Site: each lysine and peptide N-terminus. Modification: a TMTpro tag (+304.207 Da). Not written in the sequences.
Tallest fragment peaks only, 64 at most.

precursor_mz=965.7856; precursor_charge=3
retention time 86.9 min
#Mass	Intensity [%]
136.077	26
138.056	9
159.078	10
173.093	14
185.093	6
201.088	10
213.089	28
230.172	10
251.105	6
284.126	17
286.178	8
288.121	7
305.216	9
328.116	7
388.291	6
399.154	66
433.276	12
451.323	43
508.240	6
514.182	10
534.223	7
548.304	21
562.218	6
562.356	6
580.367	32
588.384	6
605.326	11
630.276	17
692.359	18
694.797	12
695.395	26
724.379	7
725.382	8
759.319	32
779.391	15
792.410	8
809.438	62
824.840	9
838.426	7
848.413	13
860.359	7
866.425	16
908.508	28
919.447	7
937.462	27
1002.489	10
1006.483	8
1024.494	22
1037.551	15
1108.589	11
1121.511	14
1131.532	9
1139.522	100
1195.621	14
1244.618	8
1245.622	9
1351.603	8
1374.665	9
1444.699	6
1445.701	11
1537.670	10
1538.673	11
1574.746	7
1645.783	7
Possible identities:
1. QDGSSSASDPDADYSAEVNDEK, high
Mods: only the fixed ones
Molecular formula: C106[13C]14H185N27[15N]4O51
Calculated mass: 2894.3187 Da
Share of listed intensity explained: 77%
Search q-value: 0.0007
Measured neutral mass: 2894.335 Da
Order taken from the database: P10-D11, A12-D13
Explained peaks:
Imm-Y	136.077
SA internal	159.078
AE-CO internal	173.093
DP-CO internal	185.093
AE internal	201.088
DP internal	213.089
YS internal	251.105
PDA internal	284.126
SAE internal	288.121
cleaved tag	305.216
DPD internal	328.116
DPDA internal	399.154
b1	433.276
y1	451.323
b2	548.304
PDADY internal	562.218
y2-H2O	562.356
y2	580.367
b3	605.326
b4	692.359
y3	695.395
b5	779.391
y4-NH3	792.410
y4	809.438
a6	838.426
b6-H2O	848.413
b6	866.425
y5	908.508
b7-H2O	919.447
b7	937.462
b8-H2O	1006.483
b8	1024.494
y6	1037.551
y7	1108.589
b9-H2O	1121.511
b9	1139.522
y8	1195.621
b11	1351.603
b13	1537.670
b13 M+1	1538.673

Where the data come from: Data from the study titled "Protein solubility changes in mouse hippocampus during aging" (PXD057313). Species: Mus musculus. Sample details: run type: fraction series; material: hippocampus; fraction: 8. For digestion, trypsin was used. Mass spectrometer: Orbitrap Exploris 480. Fragmentation method: HCD.